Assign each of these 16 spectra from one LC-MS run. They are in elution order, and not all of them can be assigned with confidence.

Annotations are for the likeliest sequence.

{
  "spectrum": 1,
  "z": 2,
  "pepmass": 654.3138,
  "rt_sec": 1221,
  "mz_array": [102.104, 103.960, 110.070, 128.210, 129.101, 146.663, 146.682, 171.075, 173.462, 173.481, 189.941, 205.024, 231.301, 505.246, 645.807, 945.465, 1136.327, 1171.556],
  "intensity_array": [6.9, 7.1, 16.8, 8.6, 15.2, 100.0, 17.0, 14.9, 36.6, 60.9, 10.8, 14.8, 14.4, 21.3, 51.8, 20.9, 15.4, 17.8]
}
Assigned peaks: -
Hits: no peptide assigned

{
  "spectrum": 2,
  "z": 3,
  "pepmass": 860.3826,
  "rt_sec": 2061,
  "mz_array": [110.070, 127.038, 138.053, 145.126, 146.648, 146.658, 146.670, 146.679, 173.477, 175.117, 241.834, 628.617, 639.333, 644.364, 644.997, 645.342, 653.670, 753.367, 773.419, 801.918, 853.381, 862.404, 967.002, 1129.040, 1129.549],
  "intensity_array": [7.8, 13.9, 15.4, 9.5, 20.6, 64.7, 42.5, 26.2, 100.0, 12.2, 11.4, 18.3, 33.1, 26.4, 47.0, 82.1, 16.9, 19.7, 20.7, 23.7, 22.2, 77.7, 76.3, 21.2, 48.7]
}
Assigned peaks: -
Hits: no reliable match

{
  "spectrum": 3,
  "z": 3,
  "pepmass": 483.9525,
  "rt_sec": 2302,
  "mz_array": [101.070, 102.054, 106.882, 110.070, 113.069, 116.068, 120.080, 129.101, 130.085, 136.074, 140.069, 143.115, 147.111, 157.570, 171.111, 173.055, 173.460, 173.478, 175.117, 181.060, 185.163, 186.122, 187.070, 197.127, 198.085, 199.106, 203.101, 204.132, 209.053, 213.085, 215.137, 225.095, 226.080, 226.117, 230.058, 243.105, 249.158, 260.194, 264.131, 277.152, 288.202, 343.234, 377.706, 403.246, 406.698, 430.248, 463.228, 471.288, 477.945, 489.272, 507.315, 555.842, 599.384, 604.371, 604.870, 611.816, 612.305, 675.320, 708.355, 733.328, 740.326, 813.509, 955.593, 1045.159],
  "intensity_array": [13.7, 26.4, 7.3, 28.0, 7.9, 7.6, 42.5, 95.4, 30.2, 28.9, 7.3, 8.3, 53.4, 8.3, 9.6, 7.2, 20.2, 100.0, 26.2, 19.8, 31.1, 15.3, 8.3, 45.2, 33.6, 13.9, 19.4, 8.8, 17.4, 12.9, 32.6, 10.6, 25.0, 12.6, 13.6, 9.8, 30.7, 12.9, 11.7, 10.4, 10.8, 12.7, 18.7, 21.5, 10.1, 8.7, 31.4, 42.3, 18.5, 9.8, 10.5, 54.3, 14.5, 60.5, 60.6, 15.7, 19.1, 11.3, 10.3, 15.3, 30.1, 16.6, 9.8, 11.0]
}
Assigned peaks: 147.111 y1 +K, 471.288 y4 +PQV, 599.384 y5 +K, 813.509 y7 +TI, 507.315 y9^2 +TV, 555.842 y10^2 +P, 604.371 y11^2 +P, 403.246 y11^3, 243.105 b2 +QN, 129.101 y1-H2O, 130.085 y1-NH3, 225.095 b2-H2O, 226.080 b2-NH3, 101.070 a1, 477.945 p-H2O^3, 604.870 y11^2 13C
Hits:
1. QNPPTVTIKPQVK [firm]
Mods: none; Monoisotopic mass: 1448.8351 Da

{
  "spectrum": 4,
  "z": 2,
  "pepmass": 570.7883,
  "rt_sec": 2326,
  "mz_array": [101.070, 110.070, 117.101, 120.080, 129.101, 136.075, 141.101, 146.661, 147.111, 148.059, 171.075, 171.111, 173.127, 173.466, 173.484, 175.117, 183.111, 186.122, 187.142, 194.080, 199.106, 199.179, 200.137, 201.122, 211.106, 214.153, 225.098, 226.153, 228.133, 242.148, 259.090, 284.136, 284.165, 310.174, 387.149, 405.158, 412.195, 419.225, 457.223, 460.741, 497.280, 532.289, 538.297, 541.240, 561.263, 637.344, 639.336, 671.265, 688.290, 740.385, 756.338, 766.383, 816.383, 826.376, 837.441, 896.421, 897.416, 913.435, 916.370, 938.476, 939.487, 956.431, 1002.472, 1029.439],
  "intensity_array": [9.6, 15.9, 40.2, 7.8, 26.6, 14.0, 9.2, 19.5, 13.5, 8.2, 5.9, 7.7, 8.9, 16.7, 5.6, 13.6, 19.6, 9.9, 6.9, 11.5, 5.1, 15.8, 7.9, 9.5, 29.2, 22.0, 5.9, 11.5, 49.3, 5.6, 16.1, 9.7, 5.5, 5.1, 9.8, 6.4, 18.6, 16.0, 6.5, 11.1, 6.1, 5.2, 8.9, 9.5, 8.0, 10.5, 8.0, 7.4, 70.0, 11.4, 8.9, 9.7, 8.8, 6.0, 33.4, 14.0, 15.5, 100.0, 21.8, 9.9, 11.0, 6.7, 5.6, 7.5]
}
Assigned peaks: 148.059 y1 +E, 405.158 y3 +QE, 688.290 y5 +PW, 816.383 y6 +K, 913.435 y7 +P, 457.223 y7^2, 228.133 b2 +VQ, 259.090 y2-H2O, 387.149 y3-H2O, 671.265 y5-NH3, 211.106 b2-NH3, 200.137 a2, 412.195 internal-PWQ, 541.240 internal-PWQE, 637.344 internal-PKPWQ, 766.383 internal-PKPWQE, 101.070 Imm-Q
Hits:
1. VQPKPWQEE [good]
Mods: none; Monoisotopic mass: 1139.5611 Da

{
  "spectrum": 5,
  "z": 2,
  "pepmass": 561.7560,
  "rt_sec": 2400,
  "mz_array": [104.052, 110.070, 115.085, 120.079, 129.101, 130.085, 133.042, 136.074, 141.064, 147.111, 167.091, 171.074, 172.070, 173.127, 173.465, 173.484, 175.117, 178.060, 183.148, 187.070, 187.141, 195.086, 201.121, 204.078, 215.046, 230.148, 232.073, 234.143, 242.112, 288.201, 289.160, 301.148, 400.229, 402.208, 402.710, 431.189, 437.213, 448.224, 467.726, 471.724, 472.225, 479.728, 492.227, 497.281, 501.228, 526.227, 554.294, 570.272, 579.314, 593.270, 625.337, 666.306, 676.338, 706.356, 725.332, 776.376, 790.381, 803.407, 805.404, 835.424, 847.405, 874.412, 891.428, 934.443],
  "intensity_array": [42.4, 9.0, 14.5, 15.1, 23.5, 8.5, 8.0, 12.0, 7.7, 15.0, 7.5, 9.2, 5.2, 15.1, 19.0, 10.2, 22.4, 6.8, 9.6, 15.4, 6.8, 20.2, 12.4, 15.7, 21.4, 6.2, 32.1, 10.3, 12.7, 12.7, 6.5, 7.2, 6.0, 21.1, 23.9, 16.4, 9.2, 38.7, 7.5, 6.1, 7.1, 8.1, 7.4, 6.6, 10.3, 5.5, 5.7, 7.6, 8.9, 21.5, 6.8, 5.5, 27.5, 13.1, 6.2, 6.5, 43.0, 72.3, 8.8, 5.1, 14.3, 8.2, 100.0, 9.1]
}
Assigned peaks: 175.117 y1 +R, 288.201 y2 +L, 676.338 y5 +DLC(cam), 790.381 y6 +N, 891.428 y7 +T, 526.227 y8^2 +C(cam), 232.073 b2 +AC(cam), 437.213 y7-H2O^2, 204.078 a2, 133.042 Imm-C(cam)
Hits:
1. AC(cam)TNDLC(cam)LR [good]
Mods: carbamidomethylation on C2 and carbamidomethylation on C7; Monoisotopic mass: 1121.4958 Da
Apparently also in the isolation window: ADMPLTEESK/2 at m/z 560.76, with 147.111 y1, 187.070 b2, 234.143 y2, 492.227 y4, 593.270 y5, 706.356 y6, 803.407 y7, 934.443 y8

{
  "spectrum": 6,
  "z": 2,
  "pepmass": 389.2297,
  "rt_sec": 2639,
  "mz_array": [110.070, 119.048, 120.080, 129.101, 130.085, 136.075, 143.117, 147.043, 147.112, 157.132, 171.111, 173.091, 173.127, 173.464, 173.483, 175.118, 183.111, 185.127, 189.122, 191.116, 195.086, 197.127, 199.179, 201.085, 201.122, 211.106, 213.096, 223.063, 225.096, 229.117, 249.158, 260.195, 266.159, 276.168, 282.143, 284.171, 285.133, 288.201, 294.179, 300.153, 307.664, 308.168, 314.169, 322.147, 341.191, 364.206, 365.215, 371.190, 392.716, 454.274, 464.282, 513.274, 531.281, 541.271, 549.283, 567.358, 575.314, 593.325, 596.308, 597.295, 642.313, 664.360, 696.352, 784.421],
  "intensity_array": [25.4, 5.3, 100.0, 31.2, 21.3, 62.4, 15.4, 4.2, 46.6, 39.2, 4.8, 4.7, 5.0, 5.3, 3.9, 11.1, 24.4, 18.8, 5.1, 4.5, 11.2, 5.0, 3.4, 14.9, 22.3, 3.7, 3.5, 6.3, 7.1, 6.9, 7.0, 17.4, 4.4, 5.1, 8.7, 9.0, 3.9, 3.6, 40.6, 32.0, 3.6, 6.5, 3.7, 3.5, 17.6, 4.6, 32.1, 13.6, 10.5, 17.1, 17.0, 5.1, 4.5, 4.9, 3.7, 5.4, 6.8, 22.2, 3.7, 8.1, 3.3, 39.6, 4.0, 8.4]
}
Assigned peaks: 147.112 y1 +K, 294.179 y2 +F, 365.215 y3 +A, 464.282 y4 +V, 593.325 y5 +E, 664.360 y6 +A, 185.127 b2 +LA, 314.169 b3 +E, 129.101 y1-H2O, 130.085 y1-NH3, 276.168 y2-H2O, 575.314 y5-H2O, 157.132 a2, 143.117 internal-VA-CO, 171.111 internal-VA, 173.091 internal-AE-CO, 201.085 internal-AE, 201.122 internal-EV-CO, 211.106 internal-EV-H2O, 229.117 internal-EV, 282.143 internal-AEV-H2O, 300.153 internal-AEV, 371.190 internal-AEVA, 120.080 Imm-F
Hits:
1. LAEVAFK [fair]
2. IAEVAFK [speculative]
I/L variants: identical fragment masses.

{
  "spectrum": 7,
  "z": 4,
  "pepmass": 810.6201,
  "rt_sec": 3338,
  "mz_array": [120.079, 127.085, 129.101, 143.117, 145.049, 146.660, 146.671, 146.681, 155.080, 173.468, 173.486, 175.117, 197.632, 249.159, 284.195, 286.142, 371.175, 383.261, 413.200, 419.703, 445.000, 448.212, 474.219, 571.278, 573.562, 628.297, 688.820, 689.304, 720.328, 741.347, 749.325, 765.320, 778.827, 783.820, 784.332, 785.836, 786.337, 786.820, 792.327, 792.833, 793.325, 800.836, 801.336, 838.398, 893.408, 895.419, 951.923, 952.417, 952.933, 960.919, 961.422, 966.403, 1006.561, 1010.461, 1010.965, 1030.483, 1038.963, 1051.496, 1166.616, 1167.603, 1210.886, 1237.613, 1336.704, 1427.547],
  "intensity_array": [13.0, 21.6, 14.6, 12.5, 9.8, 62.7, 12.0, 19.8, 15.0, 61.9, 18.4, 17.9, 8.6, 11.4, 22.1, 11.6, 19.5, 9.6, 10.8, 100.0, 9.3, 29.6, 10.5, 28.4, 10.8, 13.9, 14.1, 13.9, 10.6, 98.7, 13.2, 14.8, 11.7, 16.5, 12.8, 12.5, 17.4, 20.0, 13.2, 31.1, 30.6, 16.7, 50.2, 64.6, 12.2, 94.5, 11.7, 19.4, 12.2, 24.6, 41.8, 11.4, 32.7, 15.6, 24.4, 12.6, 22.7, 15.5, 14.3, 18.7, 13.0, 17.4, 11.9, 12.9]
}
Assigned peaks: -
Hits: unknown

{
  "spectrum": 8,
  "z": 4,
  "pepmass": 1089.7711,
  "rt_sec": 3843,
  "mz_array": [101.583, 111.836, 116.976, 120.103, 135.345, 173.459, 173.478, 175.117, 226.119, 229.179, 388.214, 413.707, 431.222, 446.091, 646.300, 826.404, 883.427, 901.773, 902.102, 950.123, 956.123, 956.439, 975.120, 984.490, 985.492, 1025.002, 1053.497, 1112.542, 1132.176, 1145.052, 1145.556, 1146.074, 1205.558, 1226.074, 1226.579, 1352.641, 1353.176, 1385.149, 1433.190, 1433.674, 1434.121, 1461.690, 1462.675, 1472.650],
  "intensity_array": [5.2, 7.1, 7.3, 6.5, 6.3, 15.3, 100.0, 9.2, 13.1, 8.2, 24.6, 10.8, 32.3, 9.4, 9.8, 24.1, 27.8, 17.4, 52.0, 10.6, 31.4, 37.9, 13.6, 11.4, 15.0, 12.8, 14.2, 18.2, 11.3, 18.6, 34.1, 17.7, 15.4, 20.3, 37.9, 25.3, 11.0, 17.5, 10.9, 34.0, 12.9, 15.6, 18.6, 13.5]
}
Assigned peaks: -
Hits: none found

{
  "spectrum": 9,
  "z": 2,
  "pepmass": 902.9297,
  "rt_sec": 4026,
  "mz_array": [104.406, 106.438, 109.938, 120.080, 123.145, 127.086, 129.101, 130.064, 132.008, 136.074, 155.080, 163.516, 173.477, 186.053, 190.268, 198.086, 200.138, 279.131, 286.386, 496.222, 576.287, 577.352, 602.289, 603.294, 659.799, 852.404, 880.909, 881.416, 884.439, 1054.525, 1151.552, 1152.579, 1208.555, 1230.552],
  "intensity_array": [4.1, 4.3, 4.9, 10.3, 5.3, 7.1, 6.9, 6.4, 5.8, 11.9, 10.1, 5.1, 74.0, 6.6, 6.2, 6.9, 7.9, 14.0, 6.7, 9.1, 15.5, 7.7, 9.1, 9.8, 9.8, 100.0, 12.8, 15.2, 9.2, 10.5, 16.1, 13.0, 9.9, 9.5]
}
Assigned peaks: -
Hits: none found

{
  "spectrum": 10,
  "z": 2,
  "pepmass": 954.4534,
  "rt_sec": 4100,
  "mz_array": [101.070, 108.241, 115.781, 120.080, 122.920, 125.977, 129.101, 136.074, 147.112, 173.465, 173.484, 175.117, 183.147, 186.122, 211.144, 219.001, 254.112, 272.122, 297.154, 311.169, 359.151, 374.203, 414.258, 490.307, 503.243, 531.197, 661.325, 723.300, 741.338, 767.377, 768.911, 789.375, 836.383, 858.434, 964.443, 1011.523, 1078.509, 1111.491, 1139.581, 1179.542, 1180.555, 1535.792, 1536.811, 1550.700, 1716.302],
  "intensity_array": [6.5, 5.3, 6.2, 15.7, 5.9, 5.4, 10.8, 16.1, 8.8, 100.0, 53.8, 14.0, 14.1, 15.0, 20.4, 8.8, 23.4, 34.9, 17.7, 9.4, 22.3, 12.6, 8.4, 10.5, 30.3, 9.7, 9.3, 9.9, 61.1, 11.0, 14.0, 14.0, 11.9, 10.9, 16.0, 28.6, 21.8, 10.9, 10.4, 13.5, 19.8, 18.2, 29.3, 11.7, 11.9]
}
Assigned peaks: -
Hits: unassigned

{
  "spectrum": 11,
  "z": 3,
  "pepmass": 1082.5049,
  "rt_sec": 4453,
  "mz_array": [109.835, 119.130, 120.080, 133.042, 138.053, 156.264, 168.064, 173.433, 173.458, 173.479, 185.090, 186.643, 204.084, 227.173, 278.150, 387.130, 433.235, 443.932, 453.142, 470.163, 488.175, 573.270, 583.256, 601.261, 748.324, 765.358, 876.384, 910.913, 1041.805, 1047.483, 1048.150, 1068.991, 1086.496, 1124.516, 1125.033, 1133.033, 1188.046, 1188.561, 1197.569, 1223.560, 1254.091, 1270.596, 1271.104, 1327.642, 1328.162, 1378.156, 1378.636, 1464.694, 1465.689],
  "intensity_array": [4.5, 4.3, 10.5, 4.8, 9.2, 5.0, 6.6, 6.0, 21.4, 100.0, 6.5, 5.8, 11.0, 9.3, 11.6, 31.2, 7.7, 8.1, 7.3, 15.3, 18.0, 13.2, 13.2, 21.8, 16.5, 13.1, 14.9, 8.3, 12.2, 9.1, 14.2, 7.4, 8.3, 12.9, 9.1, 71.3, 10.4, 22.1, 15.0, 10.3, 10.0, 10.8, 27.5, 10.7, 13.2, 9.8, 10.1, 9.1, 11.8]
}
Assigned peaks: -
Hits: no peptide assigned

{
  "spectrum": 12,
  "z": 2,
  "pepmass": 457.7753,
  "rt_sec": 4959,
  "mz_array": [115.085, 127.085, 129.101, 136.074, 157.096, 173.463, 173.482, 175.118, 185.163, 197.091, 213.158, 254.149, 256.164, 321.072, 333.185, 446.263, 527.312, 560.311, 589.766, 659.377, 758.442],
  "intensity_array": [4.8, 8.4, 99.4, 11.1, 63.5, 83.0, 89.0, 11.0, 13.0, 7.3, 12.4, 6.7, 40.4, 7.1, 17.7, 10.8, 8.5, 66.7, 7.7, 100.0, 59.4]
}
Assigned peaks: 175.118 y1 +R, 659.377 y6, 758.442 y7 +V, 157.096 b2 +GV, 256.164 b3 +V, 129.101 a2, 185.163 internal-VL-CO, 213.158 internal-VL
Hits:
1. GVVLKAGDR [tentative]

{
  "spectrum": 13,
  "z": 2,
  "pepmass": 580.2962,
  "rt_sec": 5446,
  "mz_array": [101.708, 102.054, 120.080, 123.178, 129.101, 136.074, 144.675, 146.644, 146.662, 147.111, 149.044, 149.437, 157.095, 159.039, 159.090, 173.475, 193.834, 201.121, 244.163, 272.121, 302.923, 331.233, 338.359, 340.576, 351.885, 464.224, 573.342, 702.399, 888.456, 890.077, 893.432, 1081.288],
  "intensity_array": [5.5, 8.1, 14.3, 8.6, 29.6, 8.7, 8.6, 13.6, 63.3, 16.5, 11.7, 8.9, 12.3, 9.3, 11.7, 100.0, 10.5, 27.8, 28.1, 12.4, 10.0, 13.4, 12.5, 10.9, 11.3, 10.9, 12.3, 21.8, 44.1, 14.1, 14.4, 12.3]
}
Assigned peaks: -
Hits: unknown

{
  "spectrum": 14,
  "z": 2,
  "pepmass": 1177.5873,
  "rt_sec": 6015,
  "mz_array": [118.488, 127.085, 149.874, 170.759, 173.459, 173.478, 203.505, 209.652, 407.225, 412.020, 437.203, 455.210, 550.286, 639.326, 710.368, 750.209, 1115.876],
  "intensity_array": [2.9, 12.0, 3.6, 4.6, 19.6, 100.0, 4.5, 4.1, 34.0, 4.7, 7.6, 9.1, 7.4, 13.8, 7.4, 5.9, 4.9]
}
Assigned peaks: 407.225 y3 +PYK, 455.210 b4, 639.326 b6 +LA, 710.368 b7 +A, 437.203 b4-H2O, 550.286 b5-H2O
Hits:
1. (pyro)-QIETLAAEC(cam)VSSGFSGTLIPYK [tentative]

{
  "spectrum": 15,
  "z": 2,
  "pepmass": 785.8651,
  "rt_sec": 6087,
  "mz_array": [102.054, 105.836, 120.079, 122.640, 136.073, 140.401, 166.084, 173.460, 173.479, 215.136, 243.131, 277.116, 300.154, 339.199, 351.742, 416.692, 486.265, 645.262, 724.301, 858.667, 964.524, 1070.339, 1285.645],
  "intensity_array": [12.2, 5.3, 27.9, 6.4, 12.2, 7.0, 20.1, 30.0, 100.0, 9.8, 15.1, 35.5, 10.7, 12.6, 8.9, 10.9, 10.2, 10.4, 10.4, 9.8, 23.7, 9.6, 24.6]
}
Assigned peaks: -
Hits: not identified

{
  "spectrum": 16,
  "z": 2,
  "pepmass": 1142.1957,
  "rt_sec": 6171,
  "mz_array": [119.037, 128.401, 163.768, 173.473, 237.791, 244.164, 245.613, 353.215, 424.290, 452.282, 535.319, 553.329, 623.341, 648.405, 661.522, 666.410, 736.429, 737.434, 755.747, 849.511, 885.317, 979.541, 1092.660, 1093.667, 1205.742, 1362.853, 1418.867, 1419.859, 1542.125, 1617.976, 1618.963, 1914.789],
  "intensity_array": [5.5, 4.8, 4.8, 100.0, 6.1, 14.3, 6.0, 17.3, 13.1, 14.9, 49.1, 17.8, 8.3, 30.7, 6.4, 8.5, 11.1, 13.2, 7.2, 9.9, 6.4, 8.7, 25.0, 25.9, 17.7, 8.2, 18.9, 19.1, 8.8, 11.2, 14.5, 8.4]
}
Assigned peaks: -
Hits: unassigned

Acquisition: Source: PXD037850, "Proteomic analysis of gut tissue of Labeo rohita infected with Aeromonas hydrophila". The sample was taken from Labeo rohita. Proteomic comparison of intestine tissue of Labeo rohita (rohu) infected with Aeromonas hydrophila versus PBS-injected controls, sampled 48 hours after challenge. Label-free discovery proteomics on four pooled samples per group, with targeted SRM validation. Peptides were produced with trypsin as the protease. Tandem mass spectra were obtained on Orbitrap Fusion by means of HCD fragmentation.